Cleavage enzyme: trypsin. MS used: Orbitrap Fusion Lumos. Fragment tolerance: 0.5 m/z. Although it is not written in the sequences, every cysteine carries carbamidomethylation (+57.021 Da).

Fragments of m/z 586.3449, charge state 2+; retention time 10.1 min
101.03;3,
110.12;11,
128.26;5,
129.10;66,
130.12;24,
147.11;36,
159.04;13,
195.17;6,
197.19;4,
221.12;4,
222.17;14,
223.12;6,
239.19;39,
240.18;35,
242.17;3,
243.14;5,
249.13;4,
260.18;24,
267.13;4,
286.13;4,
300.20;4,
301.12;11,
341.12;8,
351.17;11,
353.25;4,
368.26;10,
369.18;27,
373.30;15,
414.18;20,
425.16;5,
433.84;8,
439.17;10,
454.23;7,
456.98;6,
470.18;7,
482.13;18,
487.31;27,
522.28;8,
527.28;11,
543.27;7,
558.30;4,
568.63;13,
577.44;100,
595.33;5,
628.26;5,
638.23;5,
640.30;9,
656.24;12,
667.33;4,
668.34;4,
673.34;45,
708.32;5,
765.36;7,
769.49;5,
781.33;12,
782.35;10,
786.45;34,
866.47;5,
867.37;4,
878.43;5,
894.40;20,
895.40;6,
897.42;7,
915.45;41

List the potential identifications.
QKELWNLLK
Confidence: confident

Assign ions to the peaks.
147.11 [y1]; 260.18 [y2]; 373.30 [y3]; 487.31 [y4]; 673.34 [y5]; 786.45 [y6]; 915.45 [y7]; 522.28 [y8²⁺]; 129.10 [y1-H2O]; 242.17 [y2-H2O]; 243.14 [y2-NH3]; 470.18 [y4-NH3]; 769.49 [y6-NH3]; 897.42 [y7-H2O]; 239.19 [b2-H2O]; 368.26 [b3-H2O]; 369.18 [b3-NH3]; 667.33 [b5-H2O]; 668.34 [b5-NH3]; 781.33 [b6-H2O]; 894.40 [b7-H2O]; 101.03 [a1]; 577.44 [precursor-H2O²⁺]; 159.04 [W immonium]

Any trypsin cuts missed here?
1 in total, after K2.

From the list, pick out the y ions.
y1, y2, y3, y4, y5, y6, y7 and y8.

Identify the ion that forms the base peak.
The annotation at m/z 577.44 is precursor-H2O²⁺, which stands for the whole peptide after loss of water.

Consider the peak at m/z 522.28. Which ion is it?
Ion: y8²⁺. m/z: 522.28. Corresponds to the last 8 residues (KELWNLLK), charge 2+.